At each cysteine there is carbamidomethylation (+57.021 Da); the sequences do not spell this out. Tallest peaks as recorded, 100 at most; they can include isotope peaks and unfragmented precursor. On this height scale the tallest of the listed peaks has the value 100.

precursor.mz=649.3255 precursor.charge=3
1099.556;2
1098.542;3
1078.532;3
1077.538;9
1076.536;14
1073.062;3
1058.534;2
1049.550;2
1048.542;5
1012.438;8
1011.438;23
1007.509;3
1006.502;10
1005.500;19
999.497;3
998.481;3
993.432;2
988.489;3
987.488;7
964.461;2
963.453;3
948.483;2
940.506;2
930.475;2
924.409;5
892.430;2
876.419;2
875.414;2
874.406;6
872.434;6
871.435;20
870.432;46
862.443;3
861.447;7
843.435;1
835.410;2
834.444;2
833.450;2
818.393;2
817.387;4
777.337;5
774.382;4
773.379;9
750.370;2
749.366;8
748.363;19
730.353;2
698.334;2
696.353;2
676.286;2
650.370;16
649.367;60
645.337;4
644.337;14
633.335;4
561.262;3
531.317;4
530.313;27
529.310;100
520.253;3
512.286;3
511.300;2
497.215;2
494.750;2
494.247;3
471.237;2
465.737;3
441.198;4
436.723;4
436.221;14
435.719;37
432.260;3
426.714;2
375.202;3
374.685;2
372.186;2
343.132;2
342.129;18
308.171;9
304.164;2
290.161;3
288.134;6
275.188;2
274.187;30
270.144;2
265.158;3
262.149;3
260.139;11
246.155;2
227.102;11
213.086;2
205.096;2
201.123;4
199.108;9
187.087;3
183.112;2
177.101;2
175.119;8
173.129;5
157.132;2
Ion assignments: 175.119 [y(1)], 262.149 [y(2)], 432.260 [y(4)], 529.310 [y(5)], 265.158 [y(5)++], 644.337 [y(6)], 773.379 [y(7)], 870.432 [y(8)], 435.719 [y(8)++], 471.237 [y(9)++], 998.481 [y(10)], 308.171 [b(3)], 520.253 [b(5)], 633.335 [b(6)], 748.363 [b(7)], 374.685 [b(7)++], 861.447 [b(8)], 948.483 [b(9)], 1005.500 [b(10)], 1076.536 [b(11)], 511.300 [y(5)-H2O], 512.286 [y(5)-NH3], 426.714 [y(8)-H2O++], 290.161 [b(3)-H2O], 730.353 [b(7)-H2O], 843.435 [b(8)-H2O], 930.475 [b(9)-H2O], 465.737 [b(9)-H2O++], 987.488 [b(10)-H2O], 494.247 [b(10)-H2O++], 1058.534 [b(11)-H2O], 833.450 [a(8)], 1048.542 [a(11)], 173.129 [internal LS-CO], 183.112 [internal LS-H2O], 199.108 [internal PE-CO], 201.123 [internal LS], 213.086 [internal PD], 227.102 [internal PE], 342.129 [internal PED], 441.198 [internal PDID], 343.132 [internal PED 13C], 436.221 [y(8)++ 13C], 436.723 [y(8)++ 13C2], 494.750 [b(10)-H2O++ 13C], 530.313 [y(5) 13C], 531.317 [y(5) 13C2], 645.337 [y(6) 13C], 749.366 [b(7) 13C], 750.370 [b(7) 13C2], 774.382 [y(7) 13C], 862.443 [b(8) 13C], 871.435 [y(8) 13C], 872.434 [y(8) 13C2], 988.489 [b(10)-H2O 13C], 1006.502 [b(10) 13C], 1007.509 [b(10) 13C2], 1049.550 [a(11) 13C], 1077.538 [b(11) 13C]
Matches: {"GIHPDIDLSGAPEDPGISR": "99%"}
PTMs: none
Calculated monoisotopic mass: 1944.9541 Da
Matched intensity: 69%
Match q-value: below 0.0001
Protein match: FHA domain-containing protein (FRAAL6520, Q0RBP1)
Position in protein: 436-454
Species: Frankia alni
Order not shown by the fragments: G1-H3, P4-D5, G16-I17

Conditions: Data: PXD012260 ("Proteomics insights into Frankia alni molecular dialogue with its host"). The sample was taken from Frankia alni ACN14a. Experimental condition: strain: ACN14a. Proteins were subjected to digestion with trypsin. What were the spectra measured on? Q Exactive.